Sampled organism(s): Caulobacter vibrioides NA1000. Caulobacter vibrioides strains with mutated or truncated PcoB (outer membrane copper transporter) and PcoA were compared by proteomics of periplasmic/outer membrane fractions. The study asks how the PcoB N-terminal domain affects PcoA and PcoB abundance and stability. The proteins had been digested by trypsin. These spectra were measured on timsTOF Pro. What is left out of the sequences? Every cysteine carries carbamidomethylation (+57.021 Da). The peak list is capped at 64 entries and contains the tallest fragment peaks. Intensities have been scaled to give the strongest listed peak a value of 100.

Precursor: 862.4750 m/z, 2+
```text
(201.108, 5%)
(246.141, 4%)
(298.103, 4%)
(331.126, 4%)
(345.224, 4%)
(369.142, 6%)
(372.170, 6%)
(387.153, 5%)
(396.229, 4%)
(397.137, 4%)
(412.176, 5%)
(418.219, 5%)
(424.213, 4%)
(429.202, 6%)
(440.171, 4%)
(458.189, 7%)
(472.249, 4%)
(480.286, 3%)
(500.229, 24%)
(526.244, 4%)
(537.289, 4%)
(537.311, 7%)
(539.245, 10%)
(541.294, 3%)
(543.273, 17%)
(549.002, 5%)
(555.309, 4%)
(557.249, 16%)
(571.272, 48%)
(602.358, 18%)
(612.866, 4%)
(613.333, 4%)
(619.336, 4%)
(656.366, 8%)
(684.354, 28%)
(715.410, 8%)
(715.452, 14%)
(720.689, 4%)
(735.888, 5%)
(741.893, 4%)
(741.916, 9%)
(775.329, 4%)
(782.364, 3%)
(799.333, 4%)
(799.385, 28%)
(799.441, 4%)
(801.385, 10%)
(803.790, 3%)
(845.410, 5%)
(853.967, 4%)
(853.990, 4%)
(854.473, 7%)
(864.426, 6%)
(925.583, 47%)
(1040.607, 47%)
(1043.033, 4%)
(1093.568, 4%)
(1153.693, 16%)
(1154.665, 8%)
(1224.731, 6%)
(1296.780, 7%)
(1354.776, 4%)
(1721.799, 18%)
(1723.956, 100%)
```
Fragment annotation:
345.224	y3
372.170	b3
387.153	int(EEGA)
429.202	b4
500.229	b5
543.273	a6
571.272	b6
602.358	y6
612.866	y12^2+
684.354	b7
715.452	y7
799.385	b8
853.967	p-17^2+
854.473	p-17^2+ 13C
925.583	y9
1040.607	y10
1153.693	y11
1224.731	y12
1723.956	p
Match: LEEGAALDPILSGLVAR (0.90)
Modifications: none
Formula: C76H130N20O25
Calculated monoisotopic mass: 1722.9516 Da
Error: -9.4 ppm
Explained intensity: 63%
Bonds covered: 9 of 16
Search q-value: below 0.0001
Taxon: Caulobacter vibrioides
Precursor neutral mass: 1722.935 Da
Order taken from the database: L1-E3, P9-I10, S12-L14, V15-R17